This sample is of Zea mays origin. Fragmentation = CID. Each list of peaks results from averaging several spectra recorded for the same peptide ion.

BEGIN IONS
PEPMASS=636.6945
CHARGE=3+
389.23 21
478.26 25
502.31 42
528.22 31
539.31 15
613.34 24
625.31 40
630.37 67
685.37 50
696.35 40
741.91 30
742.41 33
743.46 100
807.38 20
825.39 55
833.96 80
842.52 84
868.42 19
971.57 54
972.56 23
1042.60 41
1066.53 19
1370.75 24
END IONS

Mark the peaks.
y3: 389.23
y4: 502.31
PTEAE internal: 528.22
b6: 539.31
y5-NH3: 613.34
PSLPTE internal: 625.31
y5: 630.37
y12^2: 685.37
y13^2: 741.91
y13^2 M+1: 742.41
y6: 743.46
y15^2: 833.96
y7: 842.52
y8: 971.57
y8 M+1: 972.56
y9: 1042.60
b11: 1066.53

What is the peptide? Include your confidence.
GAIPSLPTEAEVLQLIEK, very high, 99%

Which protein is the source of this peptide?
Fructokinase-1 (FRK1, Q6XZ79), residues 305 to 322.

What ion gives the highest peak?
m/z 743.46 is assigned as y6, that is, the last 6 residues (LQLIEK), charge 1+.